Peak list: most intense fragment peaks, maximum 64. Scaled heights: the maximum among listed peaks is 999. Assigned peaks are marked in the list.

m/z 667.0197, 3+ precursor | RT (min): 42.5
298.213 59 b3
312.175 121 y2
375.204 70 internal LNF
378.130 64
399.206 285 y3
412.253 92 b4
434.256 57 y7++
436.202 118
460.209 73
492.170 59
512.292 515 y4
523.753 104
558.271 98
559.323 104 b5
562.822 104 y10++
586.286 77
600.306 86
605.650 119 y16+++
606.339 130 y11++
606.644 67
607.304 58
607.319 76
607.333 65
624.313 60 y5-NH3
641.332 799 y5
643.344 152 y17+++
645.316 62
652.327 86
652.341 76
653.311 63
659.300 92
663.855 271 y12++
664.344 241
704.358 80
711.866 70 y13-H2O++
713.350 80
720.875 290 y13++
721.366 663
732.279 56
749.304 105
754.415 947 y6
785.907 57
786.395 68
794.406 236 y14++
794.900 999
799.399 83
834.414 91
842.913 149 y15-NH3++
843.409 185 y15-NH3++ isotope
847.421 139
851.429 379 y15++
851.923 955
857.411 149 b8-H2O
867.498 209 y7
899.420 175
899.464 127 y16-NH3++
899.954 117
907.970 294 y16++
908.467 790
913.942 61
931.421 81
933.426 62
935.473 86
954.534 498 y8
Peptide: AILNFNDSGLSILEISHR - confident, 99%
Modifications: none; Calculated monoisotopic mass: 1998.0534 Da; Precursor error: -8.1 ppm; Intensity explained: 51%; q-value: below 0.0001; Protein match: Phosphoserine aminotransferase (serC, A0A444VUA8); Position in protein: 24-41

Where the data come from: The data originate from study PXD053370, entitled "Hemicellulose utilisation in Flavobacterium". The sample was taken from Flavobacterium sp. F52. Conditions of this sample: material: whole cells; medium: minimal A medium with glucose. The peptides come from proteins digested with trypsin. MS instrument: Orbitrap Fusion.